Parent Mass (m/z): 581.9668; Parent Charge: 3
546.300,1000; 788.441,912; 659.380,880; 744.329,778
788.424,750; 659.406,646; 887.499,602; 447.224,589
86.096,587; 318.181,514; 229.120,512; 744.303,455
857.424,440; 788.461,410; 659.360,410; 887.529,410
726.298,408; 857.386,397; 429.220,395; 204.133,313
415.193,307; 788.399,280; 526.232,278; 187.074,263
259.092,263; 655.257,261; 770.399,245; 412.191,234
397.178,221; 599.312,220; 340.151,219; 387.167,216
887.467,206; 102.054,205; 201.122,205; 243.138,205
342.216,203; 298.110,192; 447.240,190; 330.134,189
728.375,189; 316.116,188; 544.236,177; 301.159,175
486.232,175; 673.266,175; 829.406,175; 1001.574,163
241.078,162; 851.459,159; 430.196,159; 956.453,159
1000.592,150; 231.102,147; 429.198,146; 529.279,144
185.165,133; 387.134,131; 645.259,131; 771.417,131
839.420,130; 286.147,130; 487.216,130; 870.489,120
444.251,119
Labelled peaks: 204.133 (y2); 318.181 (y3); 447.224 (y4); 659.380 (y6); 788.424 (y7); 887.467 (y8); 444.251 (y8^2); 259.092 (b2); 544.236 (b5); 673.266 (b6); 744.303 (b7); 857.386 (b8); 956.453 (b9); 430.196 (y4-NH3); 770.399 (y7-H2O); 241.078 (b2-H2O); 340.151 (b3-H2O); 397.178 (b4-H2O); 655.257 (b6-H2O); 726.298 (b7-H2O); 102.054 (a1); 231.102 (a2); 316.116 (internal GEE); 86.096 (immonium L/I)
Hits:
  EEVGEEAIVELVENGK [confident, 99%]
PTMs: none
Molecular formula: C74H122N18O30
Cleavages seen: 10 of 15
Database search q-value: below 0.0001
Protein: Myosin-9 (MYH9, P35579)

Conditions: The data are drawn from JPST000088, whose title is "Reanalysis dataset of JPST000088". Species sampled: Homo sapiens. Enzyme used for proteolysis: trypsin. Spectra from TripleTOF 5600.